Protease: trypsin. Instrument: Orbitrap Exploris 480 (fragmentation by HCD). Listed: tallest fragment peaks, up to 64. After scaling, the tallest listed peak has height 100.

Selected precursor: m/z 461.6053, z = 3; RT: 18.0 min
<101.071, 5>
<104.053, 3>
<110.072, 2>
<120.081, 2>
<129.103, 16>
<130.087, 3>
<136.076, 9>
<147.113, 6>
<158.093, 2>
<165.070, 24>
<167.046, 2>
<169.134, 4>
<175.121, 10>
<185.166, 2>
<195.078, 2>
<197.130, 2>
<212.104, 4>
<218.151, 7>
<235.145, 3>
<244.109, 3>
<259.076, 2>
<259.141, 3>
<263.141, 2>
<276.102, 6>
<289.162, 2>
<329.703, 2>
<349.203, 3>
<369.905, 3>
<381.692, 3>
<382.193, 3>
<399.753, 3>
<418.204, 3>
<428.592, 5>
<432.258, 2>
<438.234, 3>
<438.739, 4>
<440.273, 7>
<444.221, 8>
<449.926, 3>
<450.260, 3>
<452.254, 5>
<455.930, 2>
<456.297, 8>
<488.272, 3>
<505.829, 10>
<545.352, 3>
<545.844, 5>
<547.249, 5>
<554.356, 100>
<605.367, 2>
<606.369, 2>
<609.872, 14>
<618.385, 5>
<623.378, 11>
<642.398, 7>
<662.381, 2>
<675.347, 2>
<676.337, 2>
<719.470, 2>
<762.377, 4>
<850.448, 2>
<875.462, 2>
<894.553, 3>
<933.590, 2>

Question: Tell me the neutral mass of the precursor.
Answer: The value is 1381.794 Da, the product of (m/z − 1.00728) and 3.

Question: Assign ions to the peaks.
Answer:
| m/z | ion |
|---|---|
| 101.071 | imm(Q) |
| 104.053 | imm(M) |
| 158.093 | y1-NH3 |
| 169.134 | internal PV-CO |
| 175.121 | y1 |
| 197.130 | internal PV |
| 212.104 | b2-CH4SO |
| 259.076 | b2-NH3 |
| 276.102 | b2 |
| 369.905 | y10+++ |
| 399.753 | y7++ |
| 432.258 | y4 |
| 440.273 | prec-CH4SO+++ |
| 455.930 | prec-NH3+++ |
| 456.297 | y8++ |
| 505.829 | y9++ |
| 545.352 | y10-H2O++ |
| 545.844 | y10-NH3++ |
| 554.356 | y10++ |
| 609.872 | y11-NH3++ |
| 618.385 | y11++ |
| 642.398 | y6 |
| 894.553 | y8-NH3 |

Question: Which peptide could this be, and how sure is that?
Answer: M[Oxidation]QPVLRPIGTVR [very strong]
Probable co-eluting peptide: KFKAEVYVLSKEEGGR/4 at m/z 460.76, with y3 289.162, y4 418.204, y5 547.249, y6 675.347, y7 762.377, y8 875.462